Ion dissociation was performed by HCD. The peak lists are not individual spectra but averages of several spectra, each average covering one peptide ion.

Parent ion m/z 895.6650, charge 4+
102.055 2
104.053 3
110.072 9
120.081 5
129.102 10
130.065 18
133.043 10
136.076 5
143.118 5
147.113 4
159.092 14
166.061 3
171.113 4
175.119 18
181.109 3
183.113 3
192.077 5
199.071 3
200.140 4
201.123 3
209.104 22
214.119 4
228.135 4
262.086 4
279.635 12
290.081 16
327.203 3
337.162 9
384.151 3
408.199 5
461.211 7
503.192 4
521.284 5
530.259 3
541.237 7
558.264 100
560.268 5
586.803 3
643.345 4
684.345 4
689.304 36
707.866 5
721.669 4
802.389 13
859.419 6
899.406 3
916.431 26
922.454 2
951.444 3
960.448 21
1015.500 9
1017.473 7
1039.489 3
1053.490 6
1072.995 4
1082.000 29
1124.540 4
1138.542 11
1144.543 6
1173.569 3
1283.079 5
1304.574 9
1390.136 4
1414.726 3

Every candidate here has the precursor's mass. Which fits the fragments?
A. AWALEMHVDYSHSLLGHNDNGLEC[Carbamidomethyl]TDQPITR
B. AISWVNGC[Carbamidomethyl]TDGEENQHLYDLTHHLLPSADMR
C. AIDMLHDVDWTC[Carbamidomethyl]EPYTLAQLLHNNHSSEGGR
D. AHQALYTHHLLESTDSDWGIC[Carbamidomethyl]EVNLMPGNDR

Answer: D (AHQALYTHHLLESTDSDWGIC[Carbamidomethyl]EVNLMPGNDR). Matches (b and y ions) = 3 for A, 2 for B, 1 for C and 28 for D.

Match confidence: 0.99
Peaks accounted for:
175.119,y1
461.211,y4
558.264,y5
279.635,y5 2+
689.304,y6
802.389,y7
916.431,y8
1015.500,y9
1144.543,y10
1304.574,y11
209.104,b2
337.162,b3
408.199,b4
521.284,b5
684.345,b6
922.454,b8
530.259,b9 2+
586.803,b10 2+
643.345,b11 2+
1414.726,b12
707.866,b12 2+
859.419,b15 2+
960.448,b17 2+
1053.490,b18 2+
1082.000,b19 2+
721.669,b19 3+
1138.542,b20 2+
1283.079,b22 2+
541.237,y5-NH3
899.406,y8-NH3
951.444,b17-H2O 2+
1072.995,b19-H2O 2+
181.109,a2
143.118,GI-CO internal
171.113,GI internal
200.140,NL-CO internal
214.119,VN internal
228.135,NL internal
262.086,C[Carbamidomethyl]E-CO internal
290.081,C[Carbamidomethyl]E internal
327.203,VNL internal
384.151,PGND internal
503.192,C[Carbamidomethyl]EVN internal
102.055,Imm-E
104.053,Imm-M
110.072,Imm-H
133.043,Imm-C(cam)
136.076,Imm-Y
159.092,Imm-W